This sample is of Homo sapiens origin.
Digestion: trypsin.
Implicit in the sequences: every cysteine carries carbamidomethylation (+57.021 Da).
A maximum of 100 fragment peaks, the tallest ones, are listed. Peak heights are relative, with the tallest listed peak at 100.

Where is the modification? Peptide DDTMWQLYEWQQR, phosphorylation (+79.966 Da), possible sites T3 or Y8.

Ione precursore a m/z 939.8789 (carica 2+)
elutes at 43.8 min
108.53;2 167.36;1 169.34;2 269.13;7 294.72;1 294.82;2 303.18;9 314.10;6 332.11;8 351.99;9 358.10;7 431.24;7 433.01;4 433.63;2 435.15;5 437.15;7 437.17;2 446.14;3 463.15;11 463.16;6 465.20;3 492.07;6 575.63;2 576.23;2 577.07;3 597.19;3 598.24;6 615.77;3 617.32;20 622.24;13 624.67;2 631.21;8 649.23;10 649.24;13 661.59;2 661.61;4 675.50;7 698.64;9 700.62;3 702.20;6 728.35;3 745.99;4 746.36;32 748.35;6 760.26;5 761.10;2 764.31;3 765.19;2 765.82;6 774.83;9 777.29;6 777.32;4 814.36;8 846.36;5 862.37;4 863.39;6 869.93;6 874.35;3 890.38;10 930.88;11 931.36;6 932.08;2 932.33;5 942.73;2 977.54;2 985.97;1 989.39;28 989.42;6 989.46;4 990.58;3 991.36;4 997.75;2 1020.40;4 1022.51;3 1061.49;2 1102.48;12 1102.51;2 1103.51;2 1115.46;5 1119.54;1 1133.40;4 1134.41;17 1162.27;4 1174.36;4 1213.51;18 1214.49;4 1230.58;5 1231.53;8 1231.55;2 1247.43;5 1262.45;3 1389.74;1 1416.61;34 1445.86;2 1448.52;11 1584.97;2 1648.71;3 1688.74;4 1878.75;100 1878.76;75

With the modification on Y8 there is a fit to y6 at 989.39, y7 at 1102.48 and y9 at 1416.61; with it on T3 there is not. The site is Y8, that is, DDTMWQLY[Phospho]EWQQR.

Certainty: 99%
Peak labels: b3-H2O 314.10, b3 332.11, y3 431.24, a4 435.15, b4 463.15, y8²⁺ 615.77, y4 617.32, b5-H2O 631.21, b5 649.23, y5-H2O 728.35, y5 746.36, b6-NH3 760.26, y10-NH3²⁺ 765.82, b6 777.29, a7 862.37, b7 890.38, precursor-H2O²⁺ 930.88, precursor-NH3²⁺ 931.36, y6 989.39, y7 1102.48, b8 1133.40, y8-NH3 1213.51, b9 1262.45, y9 1416.61, b10 1448.52, y11 1648.71, precursor 1878.76